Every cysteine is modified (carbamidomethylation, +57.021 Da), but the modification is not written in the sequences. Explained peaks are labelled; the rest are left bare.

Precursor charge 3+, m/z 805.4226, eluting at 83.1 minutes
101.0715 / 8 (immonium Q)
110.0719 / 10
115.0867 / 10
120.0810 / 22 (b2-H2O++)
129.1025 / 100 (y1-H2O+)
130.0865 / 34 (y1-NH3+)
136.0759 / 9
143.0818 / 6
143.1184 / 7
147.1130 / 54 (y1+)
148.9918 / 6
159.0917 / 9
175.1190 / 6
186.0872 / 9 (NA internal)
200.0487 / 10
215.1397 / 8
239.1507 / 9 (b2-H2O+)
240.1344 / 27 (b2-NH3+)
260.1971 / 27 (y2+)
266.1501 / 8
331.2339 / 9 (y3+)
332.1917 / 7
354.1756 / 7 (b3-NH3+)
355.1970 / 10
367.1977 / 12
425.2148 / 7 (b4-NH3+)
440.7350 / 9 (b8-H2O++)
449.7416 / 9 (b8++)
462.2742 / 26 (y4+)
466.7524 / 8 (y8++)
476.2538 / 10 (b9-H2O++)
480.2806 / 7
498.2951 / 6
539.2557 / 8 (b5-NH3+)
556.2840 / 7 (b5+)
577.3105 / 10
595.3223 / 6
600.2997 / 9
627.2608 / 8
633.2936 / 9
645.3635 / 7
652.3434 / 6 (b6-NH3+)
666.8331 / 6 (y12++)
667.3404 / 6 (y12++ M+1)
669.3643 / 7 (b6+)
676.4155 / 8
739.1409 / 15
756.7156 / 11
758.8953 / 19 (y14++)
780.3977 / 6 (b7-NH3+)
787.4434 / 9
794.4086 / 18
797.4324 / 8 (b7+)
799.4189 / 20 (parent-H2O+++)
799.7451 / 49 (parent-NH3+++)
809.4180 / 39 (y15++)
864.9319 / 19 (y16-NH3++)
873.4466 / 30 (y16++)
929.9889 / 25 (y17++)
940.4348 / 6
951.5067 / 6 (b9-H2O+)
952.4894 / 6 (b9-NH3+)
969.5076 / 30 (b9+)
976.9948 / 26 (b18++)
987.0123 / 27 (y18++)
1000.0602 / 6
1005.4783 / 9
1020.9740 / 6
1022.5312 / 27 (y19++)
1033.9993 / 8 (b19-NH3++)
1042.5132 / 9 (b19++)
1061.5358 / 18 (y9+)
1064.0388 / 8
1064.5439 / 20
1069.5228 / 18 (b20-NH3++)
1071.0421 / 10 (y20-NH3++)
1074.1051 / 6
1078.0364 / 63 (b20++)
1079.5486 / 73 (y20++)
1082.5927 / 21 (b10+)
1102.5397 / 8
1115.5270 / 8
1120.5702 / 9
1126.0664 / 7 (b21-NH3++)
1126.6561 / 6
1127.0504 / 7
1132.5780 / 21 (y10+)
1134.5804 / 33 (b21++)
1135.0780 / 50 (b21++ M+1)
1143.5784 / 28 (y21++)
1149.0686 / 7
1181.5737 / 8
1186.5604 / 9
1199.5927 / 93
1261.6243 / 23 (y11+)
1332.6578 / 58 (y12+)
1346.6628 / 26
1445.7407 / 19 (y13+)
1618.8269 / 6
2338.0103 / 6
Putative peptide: KQNANLQTAIAEAEQRGEMALK
P(correct): 0.99
PTMs: none
Molecular formula: C100H172N32O35S
Bond coverage: 18 of 21
From protein: Keratin, type II cytoskeletal 2 oral (KRT76, Q01546)
Residues: 420-441
Order not shown by the fragments: Q15-E18

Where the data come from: Organism(s): Homo sapiens. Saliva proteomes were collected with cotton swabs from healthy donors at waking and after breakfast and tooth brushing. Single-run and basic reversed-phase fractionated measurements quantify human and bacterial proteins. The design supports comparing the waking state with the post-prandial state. The digestion used trypsin. Fragmentation | HCD.